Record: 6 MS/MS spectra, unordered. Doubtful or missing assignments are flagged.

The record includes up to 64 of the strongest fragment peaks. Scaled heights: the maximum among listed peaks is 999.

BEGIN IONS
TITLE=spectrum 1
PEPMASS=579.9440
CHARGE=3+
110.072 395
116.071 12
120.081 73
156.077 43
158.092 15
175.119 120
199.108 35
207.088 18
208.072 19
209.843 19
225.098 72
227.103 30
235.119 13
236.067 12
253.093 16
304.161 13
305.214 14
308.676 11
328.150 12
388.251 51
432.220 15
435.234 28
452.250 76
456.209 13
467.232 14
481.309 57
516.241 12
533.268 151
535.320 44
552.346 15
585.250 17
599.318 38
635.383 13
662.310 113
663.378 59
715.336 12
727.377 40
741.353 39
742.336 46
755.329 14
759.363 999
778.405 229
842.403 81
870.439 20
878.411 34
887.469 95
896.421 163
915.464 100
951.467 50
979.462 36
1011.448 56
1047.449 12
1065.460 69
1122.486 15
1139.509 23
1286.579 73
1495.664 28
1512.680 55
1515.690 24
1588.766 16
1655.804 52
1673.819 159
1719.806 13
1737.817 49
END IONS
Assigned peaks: none made
Peptide call: no reliable match

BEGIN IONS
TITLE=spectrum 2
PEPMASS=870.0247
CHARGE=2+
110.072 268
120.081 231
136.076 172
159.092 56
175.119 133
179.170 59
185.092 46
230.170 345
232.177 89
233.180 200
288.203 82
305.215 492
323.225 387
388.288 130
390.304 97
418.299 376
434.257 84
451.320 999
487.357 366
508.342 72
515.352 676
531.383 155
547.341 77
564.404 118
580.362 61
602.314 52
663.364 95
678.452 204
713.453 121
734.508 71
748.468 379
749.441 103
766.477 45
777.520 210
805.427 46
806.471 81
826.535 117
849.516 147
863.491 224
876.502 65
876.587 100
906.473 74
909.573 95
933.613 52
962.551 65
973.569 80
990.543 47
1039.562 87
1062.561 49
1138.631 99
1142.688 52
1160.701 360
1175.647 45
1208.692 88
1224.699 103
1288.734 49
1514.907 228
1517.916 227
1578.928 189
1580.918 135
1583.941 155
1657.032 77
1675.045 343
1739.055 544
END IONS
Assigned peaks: 451.320 is y1; 564.404 is y2; 734.508 is y4; 434.257 is b1; 547.341 is b2; 805.427 is b4; 906.473 is b5; 1062.561 is b7; 1175.647 is b8; 1288.734 is b9; 1739.055 is precursor; 305.215 is intact tag
Peptide call: (tmtpro)-ELEETVGLLK(tmtpro) (90%)
Matched intensity: 24%

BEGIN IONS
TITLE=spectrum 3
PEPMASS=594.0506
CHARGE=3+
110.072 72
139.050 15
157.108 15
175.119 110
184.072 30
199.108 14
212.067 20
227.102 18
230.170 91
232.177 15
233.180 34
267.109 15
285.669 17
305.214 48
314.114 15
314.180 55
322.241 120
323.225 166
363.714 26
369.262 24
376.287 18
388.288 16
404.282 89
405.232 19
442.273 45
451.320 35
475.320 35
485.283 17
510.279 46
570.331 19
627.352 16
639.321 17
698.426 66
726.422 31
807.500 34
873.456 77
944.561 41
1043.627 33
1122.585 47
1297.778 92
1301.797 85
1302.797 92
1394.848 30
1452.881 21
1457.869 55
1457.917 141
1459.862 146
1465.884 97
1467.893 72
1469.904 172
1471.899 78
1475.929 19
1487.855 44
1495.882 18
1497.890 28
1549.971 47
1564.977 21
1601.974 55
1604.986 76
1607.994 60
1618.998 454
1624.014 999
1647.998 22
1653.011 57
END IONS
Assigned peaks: none made
Peptide call: unknown

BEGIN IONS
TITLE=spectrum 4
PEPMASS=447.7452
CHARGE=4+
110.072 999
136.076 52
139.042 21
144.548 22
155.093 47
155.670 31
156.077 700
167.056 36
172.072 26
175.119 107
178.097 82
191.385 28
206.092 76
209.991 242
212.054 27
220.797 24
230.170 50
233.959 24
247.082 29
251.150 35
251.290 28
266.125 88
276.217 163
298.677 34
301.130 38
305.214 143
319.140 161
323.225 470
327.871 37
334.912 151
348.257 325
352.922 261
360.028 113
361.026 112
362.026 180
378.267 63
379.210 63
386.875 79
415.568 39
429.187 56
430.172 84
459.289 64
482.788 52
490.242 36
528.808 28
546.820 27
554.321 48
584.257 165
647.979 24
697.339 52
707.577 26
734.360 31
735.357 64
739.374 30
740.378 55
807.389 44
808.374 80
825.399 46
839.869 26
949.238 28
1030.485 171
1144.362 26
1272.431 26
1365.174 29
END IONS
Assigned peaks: none made
Peptide call: no reliable match

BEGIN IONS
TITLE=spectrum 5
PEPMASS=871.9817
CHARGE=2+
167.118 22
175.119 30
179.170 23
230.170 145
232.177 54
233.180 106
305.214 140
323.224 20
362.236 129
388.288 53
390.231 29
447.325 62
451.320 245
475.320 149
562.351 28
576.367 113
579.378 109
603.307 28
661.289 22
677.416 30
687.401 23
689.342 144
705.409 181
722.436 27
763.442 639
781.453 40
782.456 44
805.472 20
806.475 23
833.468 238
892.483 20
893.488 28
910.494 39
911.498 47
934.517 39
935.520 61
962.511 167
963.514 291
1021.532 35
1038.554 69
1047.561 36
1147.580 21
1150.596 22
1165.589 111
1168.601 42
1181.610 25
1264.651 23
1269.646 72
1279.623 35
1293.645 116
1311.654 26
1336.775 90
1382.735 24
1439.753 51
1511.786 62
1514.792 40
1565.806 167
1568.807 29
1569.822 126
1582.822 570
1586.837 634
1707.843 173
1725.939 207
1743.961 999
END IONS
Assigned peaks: none made
Peptide call: none found

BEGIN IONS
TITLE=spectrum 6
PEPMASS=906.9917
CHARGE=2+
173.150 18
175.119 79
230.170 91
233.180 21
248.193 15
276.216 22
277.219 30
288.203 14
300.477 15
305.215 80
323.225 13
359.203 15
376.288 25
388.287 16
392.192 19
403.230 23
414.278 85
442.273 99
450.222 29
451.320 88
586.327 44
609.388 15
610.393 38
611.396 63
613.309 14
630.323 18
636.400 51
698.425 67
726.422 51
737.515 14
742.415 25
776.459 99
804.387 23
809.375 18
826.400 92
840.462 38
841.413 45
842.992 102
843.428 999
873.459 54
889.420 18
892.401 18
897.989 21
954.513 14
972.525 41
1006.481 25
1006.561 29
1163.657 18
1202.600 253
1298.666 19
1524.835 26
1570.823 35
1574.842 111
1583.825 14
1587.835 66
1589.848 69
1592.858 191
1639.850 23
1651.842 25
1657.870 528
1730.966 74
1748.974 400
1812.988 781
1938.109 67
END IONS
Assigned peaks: none made
Peptide call: no reliable match

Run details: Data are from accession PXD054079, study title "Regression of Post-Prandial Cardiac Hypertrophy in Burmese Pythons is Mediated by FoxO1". Organism of origin: Python bivittatus. Digestion enzyme: trypsin. Instrument = Q Exactive HF-X. These are deconvoluted peaks, so an ion of higher charge, the precursor included, can appear at its 1+ m/z.